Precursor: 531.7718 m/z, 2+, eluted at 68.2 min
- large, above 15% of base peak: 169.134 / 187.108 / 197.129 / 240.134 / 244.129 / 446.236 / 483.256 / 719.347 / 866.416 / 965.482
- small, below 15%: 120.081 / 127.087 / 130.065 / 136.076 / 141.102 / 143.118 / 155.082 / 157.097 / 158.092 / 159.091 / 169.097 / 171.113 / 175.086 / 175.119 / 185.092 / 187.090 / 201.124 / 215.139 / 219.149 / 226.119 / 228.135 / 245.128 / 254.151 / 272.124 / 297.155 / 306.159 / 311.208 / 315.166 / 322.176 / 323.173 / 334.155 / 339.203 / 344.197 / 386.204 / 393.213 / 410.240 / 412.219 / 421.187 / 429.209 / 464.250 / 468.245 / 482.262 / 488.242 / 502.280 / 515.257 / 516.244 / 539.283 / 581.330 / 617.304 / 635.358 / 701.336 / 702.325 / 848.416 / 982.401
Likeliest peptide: PVFWSPSSR (very high, 99%)
Mods: none; Precursor mass error: -0.4 ppm; Explained intensity: 63%; Protein match: Isoleucine--tRNA ligase, mitochondrial (IARS2, Q9NSE4); Position in protein: 242-250; Protein's organism: Homo sapiens; Observed mass: 1061.529 Da
Peak identities:
120.081	imm. F
157.097	SP-CO internal
158.092	y1-NH3+
159.091	imm. W
169.134	a2+
175.119	y1+
185.092	SP internal
197.129	b2+
272.124	SPS internal
306.159	FW-CO internal
334.155	FW internal
344.197	b3+
421.187	FWS internal
429.209	y4-NH3+
446.236	y4+
515.257	y5-H2O+
516.244	y5-NH3+
617.304	b5+
701.336	y6-H2O+
702.325	y6-NH3+
719.347	y6+
866.416	y7+
965.482	y8+

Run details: Organism: Homo sapiens. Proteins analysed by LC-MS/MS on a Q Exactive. Conditions of this sample: method: Q Exactive, LC-MS/MS. Protein cleavage by trypsin. Fragmentation technique: HCD.